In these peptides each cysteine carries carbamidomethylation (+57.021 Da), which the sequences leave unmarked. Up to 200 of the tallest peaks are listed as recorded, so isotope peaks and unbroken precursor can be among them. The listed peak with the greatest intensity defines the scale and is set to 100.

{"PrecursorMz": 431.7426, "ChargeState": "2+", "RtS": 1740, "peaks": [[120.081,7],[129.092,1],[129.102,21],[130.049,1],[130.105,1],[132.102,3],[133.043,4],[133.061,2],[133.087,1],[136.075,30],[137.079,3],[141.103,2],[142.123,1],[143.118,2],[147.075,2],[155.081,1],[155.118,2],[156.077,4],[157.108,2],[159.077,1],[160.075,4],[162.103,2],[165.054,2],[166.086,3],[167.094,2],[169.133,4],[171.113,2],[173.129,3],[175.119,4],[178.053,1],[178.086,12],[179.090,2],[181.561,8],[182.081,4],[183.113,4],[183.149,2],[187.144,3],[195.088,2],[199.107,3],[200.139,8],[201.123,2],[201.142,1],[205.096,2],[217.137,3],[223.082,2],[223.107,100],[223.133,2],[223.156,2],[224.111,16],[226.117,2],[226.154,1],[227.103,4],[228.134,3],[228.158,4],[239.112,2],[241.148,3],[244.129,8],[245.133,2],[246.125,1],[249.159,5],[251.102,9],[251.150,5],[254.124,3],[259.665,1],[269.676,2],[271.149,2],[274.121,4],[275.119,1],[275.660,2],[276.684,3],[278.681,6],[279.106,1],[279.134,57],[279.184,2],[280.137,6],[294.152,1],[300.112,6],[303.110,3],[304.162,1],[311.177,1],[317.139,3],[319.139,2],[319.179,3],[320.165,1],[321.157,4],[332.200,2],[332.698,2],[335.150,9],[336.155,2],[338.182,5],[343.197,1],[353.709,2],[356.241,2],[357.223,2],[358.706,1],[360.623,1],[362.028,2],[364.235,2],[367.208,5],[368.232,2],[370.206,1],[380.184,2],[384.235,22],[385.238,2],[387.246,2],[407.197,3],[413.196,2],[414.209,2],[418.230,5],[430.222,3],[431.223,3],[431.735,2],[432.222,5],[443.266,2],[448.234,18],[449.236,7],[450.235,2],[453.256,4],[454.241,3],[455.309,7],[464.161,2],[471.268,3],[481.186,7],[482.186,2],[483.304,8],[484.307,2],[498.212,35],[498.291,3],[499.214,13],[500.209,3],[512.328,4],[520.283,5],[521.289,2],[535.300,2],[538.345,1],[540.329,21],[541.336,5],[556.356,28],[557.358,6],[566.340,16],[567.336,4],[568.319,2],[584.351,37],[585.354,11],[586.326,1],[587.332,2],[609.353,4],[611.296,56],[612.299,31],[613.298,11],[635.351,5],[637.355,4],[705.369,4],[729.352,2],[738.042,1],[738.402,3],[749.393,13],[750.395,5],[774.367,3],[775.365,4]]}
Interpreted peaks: imm Y 136.075, imm Y isotope 137.079, y1 182.081, a2 200.139, a2 isotope 201.142, b2 228.134, y2 279.134, y2 isotope 280.137, b6-H2O++ 332.200, b6-H2O++ isotope 332.698, a3 356.241, int. RVT 357.223, b3-NH3 367.208, y3 380.184, b3 384.235, b3 isotope 385.238, a4 455.309, int. NRVT 471.268, b4 483.304, b4 isotope 484.307, a5 556.356, a5 isotope 557.358, b5-H2O 566.340, b5 584.351, b5 isotope 585.354, y5 635.351, y6 749.393, y6 isotope 750.395
Assignment: LNRVTPY
Probability: 0.99
Elemental formula: C39H63N11O11 | Backbone bonds with an ion: 6 of 6 | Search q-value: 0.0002 | Observed mass: 861.471 Da

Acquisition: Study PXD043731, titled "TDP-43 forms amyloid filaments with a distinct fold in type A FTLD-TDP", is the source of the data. Biological source: Homo sapiens. Protein digestion was performed with chymotrypsin. Which instrument and fragmentation? Orbitrap Eclipse and HCD.